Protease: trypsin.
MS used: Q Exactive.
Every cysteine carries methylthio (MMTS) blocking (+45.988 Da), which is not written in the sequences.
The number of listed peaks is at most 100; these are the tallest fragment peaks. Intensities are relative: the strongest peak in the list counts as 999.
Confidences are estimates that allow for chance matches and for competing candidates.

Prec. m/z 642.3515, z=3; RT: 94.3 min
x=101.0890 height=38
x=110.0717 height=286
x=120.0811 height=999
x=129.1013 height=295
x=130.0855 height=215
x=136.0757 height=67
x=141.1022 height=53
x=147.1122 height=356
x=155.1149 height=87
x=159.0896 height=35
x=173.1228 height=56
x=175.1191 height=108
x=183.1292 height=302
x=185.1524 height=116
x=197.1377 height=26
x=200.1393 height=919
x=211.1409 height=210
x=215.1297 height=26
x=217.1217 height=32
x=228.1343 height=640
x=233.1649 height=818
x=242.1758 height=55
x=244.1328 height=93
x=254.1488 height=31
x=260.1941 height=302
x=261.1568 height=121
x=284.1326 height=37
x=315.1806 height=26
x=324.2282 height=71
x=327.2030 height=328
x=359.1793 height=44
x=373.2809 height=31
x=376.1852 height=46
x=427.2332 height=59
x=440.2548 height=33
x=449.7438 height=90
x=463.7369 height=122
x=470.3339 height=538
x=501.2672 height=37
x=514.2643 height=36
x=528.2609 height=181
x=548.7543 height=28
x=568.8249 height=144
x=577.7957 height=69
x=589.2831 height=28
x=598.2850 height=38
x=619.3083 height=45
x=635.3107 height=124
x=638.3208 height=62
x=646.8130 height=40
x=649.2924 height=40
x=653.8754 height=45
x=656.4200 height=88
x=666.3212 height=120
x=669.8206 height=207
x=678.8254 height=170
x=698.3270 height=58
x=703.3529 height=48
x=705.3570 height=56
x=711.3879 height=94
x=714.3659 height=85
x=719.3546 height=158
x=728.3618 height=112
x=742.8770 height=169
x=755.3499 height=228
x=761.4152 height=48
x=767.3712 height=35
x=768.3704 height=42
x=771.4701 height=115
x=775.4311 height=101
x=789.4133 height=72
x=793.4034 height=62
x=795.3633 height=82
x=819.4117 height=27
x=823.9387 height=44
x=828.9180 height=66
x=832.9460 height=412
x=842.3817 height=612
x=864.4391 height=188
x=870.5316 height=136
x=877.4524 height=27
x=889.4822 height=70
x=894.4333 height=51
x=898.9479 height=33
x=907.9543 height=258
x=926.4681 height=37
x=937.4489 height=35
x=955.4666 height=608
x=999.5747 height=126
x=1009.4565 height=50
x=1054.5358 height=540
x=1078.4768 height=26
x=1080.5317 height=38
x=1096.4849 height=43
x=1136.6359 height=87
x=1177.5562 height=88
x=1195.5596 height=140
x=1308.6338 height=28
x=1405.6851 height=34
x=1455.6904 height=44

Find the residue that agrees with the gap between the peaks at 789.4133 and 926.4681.
The residue matching the gap of 137.0548 is histidine (H), residue mass 137.0589.

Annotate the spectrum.
147.1122 y(1) +K, 260.1941 y(2) +L, 373.2809 y(3) +L, 470.3339 y(4) +P, 771.4701 y(7) +DSV, 870.5316 y(8) +V, 999.5747 y(9) +E, 1136.6359 y(10) +H, 568.8249 y(10)++, 653.8754 y(12)++ +GI, 711.3879 y(13)++ +D, 775.4311 y(14)++ +K, 832.9460 y(15)++ +D, 889.4822 y(16)++ +I, 261.1568 b(2) +FI, 376.1852 b(3) +D, 619.3083 b(5) +KD, 789.4133 b(7) +GI, 926.4681 b(8) +H, 463.7369 b(8)++, 528.2609 b(9)++ +E, 577.7957 b(10)++ +V, 635.3107 b(11)++ +D, 678.8254 b(12)++ +S, 1455.6904 b(13) +V, 728.3618 b(13)++, 129.1013 y(1)-H2O, 130.0855 y(1)-NH3, 823.9387 y(15)-H2O++, 244.1328 b(4)-NH3++, 669.8206 b(12)-H2O++, 719.3546 b(13)-H2O++, 768.3704 b(14)-NH3++, 233.1649 a(2), 761.4152 a(7), 324.2282 internal PLL, 110.0717 imm. H, 120.0811 imm. F

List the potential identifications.
FIDKDGIHEVDSVPLLK
P(correct): 0.99

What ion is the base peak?
Ion: imm. F. m/z: 120.0811. Corresponds to the immonium ion of phenylalanine.

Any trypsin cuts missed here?
1: after K4.

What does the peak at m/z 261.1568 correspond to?
What appears at m/z 261.1568 is b(2), namely the first 2 residues (FI), charge 1+.

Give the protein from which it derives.
Proteasome subunit beta (PSMB2, R4GLB3), residues 182 to 198.